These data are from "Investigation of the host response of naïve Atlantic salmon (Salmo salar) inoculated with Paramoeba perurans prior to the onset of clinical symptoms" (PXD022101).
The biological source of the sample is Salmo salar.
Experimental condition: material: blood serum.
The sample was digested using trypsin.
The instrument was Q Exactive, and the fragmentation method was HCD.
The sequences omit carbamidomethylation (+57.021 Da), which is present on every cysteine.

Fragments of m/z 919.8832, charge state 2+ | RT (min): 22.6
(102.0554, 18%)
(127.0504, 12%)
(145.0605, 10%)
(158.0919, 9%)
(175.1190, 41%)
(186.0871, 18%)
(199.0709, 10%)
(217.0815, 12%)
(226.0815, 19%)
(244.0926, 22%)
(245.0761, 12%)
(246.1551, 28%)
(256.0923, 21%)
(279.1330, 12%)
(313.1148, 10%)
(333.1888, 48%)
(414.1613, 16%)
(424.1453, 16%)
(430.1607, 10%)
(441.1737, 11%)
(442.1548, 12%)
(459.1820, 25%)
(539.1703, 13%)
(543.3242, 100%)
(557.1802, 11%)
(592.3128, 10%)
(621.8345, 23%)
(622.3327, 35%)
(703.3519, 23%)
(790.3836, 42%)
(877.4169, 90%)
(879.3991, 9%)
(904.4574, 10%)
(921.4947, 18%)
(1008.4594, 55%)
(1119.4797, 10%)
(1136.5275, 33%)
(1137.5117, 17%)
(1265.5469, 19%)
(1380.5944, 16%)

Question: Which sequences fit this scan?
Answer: {"GSENADEQMSSCPLSAR": 0.99}

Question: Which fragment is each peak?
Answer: 102.06 [Imm-E], 127.05 [b2-18], 145.06 [b2], 158.09 [y1-17], 175.12 [y1], 186.09 [internal NA], 199.07 [internal SE-18], 217.08 [internal SE], 226.08 [internal EN-18], 244.09 [internal EN], 245.08 [internal DE], 246.16 [y2], 256.09 [b3-18], 333.19 [y3], 441.17 [b5-18], 442.15 [b5-17], 459.18 [b5], 543.32 [y5], 557.18 [b6-17], 703.35 [y6], 790.38 [y7], 877.42 [y8], 1008.46 [y9], 1119.48 [y10-17], 1136.53 [y10], 1265.55 [y11], 1380.59 [y12]

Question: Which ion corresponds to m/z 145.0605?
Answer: mz=145.0605; ion=b2; description=the first 2 residues (GS), charge 1+

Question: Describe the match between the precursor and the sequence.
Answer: Compared with the calculated m/z (919.8858), the error amounts to -2.8 ppm.

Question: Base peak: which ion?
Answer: The peak at m/z 543.3242 is assigned to y5, which represents the last 5 residues (PLSAR), charge 1+.

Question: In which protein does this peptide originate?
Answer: Apolipoprotein B-100 (apoba, A0A1S3SQ44), residues 21 to 37.